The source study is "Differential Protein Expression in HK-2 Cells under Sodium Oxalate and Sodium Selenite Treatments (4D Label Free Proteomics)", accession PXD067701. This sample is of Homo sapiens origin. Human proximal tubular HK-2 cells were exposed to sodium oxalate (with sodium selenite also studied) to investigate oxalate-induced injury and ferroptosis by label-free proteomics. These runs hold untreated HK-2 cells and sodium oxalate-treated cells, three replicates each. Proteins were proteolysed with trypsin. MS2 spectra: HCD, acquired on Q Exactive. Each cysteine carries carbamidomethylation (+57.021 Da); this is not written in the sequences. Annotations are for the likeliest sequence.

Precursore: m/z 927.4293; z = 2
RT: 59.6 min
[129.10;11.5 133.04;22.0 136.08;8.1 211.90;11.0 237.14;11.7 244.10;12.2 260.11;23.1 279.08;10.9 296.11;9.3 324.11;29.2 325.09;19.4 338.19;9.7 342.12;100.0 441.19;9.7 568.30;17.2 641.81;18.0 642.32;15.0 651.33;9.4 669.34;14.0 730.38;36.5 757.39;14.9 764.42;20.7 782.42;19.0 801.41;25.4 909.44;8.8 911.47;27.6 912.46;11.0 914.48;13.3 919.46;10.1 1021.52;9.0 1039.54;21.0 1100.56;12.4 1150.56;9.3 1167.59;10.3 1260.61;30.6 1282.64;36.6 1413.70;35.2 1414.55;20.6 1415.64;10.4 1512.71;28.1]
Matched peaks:
  342.12 y2 +CY
  441.19 y3 +V
  237.14 b2 +VH
  338.19 b3 +T
  568.30 b5 +VM
  669.34 b6 +T
  782.42 b7 +L
  911.47 b8 +E
  1039.54 b9 +Q
  1167.59 b10 +Q
  1282.64 b11 +D
  641.81 b11 2+
  1512.71 b13 +MV
  324.11 y2-H2O
  651.33 b6-H2O
  764.42 b7-H2O
  1021.52 b9-H2O
  1150.56 b10-NH3
  244.10 internal QD
  260.11 internal VC
  133.04 C(cam) immonium
  136.08 Y immonium
Possible peptides:
  VHTVMTLEQQDMVCY	0.99
Modifications: only the fixed ones; Formula: C78H124N20O26S3; Error: +15.2 ppm; Explained intensity: 60%; Backbone bonds with an ion: 11 of 14; Protein: Interleukin enhancer-binding factor 2 (ILF2, Q12905); Protein positions: 298-312